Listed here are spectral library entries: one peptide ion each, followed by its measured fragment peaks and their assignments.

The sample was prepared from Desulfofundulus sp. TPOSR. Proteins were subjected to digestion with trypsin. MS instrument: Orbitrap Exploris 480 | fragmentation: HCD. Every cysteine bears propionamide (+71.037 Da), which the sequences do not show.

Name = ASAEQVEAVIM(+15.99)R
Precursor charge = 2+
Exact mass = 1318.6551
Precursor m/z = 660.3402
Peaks
104.053  27 immonium M
110.072  21
113.072  21
120.082  18
129.103  76
130.087  25
136.078  11
147.113  52
159.077  13 b(2)
161.075  14
166.063  16
175.120  30 y(1)
184.073  21
189.071  14
201.088  21
212.105  32 b(3)-H2O
230.114  10 b(3)
257.125  13
258.107  11
278.154  46
322.159  11 y(2)
342.124  16
359.155  18 b(4)
376.184  11
435.242  30 y(3)
468.164  13
469.206  10 b(5)-H2O
470.307  11
472.258  12 y(8)-H2O²⁺
478.273  30
486.173  11
487.220  13 b(5)
490.241  10
514.282  11
533.770  11
534.308  20 y(4)
537.780  30
546.788  10
559.284  10
575.266  13
586.297  11
587.793  25
588.293  40
605.348  33 y(5)
606.334  17
612.387  39
628.314  10
632.318  12
642.308  23
643.336  18
645.831  11
650.821  38
651.317  74
670.396  48 y(6)-CH4SO
720.375  30
734.388  100 y(6)
769.460  32 y(7)-CH4SO
826.416  12
833.461  94 y(7)
866.403  12
944.495  14 y(8)-NH3
961.517  36 y(8)
969.494  36
986.512  26
Probability: 99%

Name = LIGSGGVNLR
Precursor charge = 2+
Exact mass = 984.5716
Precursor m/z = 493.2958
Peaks
110.072  1
120.082  1
129.103  6
136.076  6
145.098  1
147.114  1
161.075  1
171.114  2 IG internal
173.093  1
175.120  5 y(1)
189.070  1
197.130  1
199.157  1
199.181  46 a(2)
201.124  2
227.176  9 b(2)
284.199  2 b(3)
285.156  2
371.209  1 y(8)-H2O²⁺
371.707  1
380.225  3
385.222  1 y(3)-NH3
402.247  2 y(3)
427.748  1 y(9)-H2O²⁺
431.193  1
436.760  1
441.742  2
448.221  2
458.205  2
476.211  4
479.789  2
484.783  5 precursor-NH3²⁺
485.273  4 b(6)
558.335  3 y(5)
583.334  2
615.361  10 y(6)
616.372  3
631.344  3
648.316  1
649.319  4
684.382  4 y(7)-H2O
702.392  8 y(7)
717.384  1
727.416  1
741.405  4 y(8)-H2O
742.395  3 y(8)-NH3
745.425  4
759.415  100 y(8)
797.466  1
812.385  2
840.497  1
872.500  7 y(9)
Probability: 99%

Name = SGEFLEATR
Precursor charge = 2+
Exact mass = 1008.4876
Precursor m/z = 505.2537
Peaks
101.071  5
102.055  37 immonium E
110.072  15
117.067  16 a(2)
120.082  23 immonium F
129.103  11
130.051  6
136.076  6
143.120  4
145.061  44 b(2)
157.136  3
175.120  15 y(1)
187.073  11 GE internal
215.141  5 LE-CO internal
231.113  5
233.166  8 FL-CO internal
243.133  4 LE internal
246.110  8 a(3)
249.126  8 EF-CO internal
256.097  4 b(3)-H2O
261.159  4 FL internal
272.175  7
274.105  49 b(3)
276.170  6 y(2)
277.120  8 EF internal
295.167  5 y(5)²⁺
300.533  3
330.183  5
347.205  25 y(3)
375.166  4
388.683  3
393.179  7 a(4)
415.217  4 LEAT internal
421.174  10 b(4)
458.241  7 y(4)-H2O
476.248  91 y(4)
489.244  5
495.765  4
496.250  5 precursor-H2O²⁺
510.247  4
589.332  100 y(5)
647.325  4
693.302  5
736.403  93 y(6)
741.660  4
847.437  4 y(7)-H2O
848.924  4
865.448  16 y(7)
922.454  8
923.470  5
Probability: 99%

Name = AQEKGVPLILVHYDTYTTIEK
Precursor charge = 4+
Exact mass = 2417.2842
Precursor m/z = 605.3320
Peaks
101.072  43 immonium Q
110.072  20 immonium H
129.103  52 y(1)-H2O
136.076  18 immonium Y
147.113  46 y(1)
157.134  15
183.150  17
185.130  19
197.129  12
199.181  86
200.104  18 b(2)
214.156  19
227.177  32
276.157  12 y(2)
313.190  35
331.238  15
341.698  24
355.698  15 b(7)²⁺
421.727  79
430.308  14
492.770  12
505.309  49
524.605  34
573.296  13
599.341  11
603.000  13
613.336  29 b(6)
616.350  27
635.805  33 y(10)²⁺
657.432  16
667.344  30
685.337  13 y(11)²⁺
722.368  18
722.852  12
726.724  34
731.376  46
741.888  15 y(12)²⁺
745.403  18
748.366  11
760.446  11
782.422  13 b(14)²⁺
786.486  63
786.897  67
795.407  100
798.424  17 y(13)²⁺
798.922  25 y(13)²⁺+i
799.434  19
823.462  20 b(8)
833.458  12
842.446  72
851.949  37
855.464  14 y(7)
861.448  55
864.443  14
899.563  70
904.508  12
946.544  27
974.539  46
1010.601  11
1027.611  33
1098.658  15
1133.537  16 y(9)
1270.610  12 y(10)
1271.587  11
Probability: 99%